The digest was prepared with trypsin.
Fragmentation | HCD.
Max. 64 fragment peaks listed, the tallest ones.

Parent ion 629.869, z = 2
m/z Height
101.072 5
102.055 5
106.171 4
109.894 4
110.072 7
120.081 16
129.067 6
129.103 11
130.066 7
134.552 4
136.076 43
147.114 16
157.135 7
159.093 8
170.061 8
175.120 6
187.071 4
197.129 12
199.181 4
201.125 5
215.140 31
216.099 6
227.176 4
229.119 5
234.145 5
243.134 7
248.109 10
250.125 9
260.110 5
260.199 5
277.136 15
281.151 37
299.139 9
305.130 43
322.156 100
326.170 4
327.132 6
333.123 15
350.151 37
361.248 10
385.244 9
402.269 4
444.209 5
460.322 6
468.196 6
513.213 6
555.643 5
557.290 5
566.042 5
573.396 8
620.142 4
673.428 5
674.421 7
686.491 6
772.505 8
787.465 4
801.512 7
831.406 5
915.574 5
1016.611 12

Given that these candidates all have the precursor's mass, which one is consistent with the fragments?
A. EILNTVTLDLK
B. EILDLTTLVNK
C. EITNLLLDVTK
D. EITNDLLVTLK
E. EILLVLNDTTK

Option D, EITNDLLVTLK.

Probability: 0.99
Fragment matches:
a1 102.055
y1-H2O 129.103
y1 147.114
a2 215.140
b2 243.134
y2 260.199
b3-H2O 326.170
y3 361.248
y4 460.322
y5 573.396
y6 686.491
y7 801.512
y8 915.574
y9 1016.611